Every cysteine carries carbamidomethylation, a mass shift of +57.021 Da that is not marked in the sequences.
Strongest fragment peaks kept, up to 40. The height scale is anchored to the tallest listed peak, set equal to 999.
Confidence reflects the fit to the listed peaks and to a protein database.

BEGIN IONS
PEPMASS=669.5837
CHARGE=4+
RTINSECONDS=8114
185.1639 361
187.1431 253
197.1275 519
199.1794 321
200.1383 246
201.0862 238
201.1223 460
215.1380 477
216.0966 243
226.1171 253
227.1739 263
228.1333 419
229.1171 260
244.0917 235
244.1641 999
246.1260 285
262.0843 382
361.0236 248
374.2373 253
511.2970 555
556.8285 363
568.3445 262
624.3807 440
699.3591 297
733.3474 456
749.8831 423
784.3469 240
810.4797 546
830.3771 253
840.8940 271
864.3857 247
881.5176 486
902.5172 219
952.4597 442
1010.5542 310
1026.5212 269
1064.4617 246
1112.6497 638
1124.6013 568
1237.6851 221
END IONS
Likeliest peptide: FNKVEDMAELTCLNEASVLHNLK, probability 0.99
Mods: only the fixed ones
Elemental formula: C115H187N31O38S2
Calculated mass: 2674.3095 Da
Precursor mass error: -1.4 ppm
Cleavages seen: 13 of 22
Source protein: Myosin-9 (MYH9, A0A671YDP7)
Position in protein: 83-105
Protein's organism: Sparus aurata
Observed mass: 2674.306 Da
Stretches of unproven order: F1-D6, A8-E9, S17-V18, N21-K23
Annotation: 374.24 -> y3, 511.30 -> y4, 624.38 -> y5, 699.36 -> y12^2, 733.35 -> b6, 749.88 -> y13^2, 810.48 -> y7, 864.39 -> b7, 881.52 -> y8, 1010.55 -> y9, 1064.46 -> b9, 1124.60 -> y10, 1237.69 -> y11

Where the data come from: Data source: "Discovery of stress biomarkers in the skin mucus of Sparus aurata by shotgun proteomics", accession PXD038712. Origin (species): Sparus aurata. The peptides result from digestion with trypsin. The data come from Q Exactive.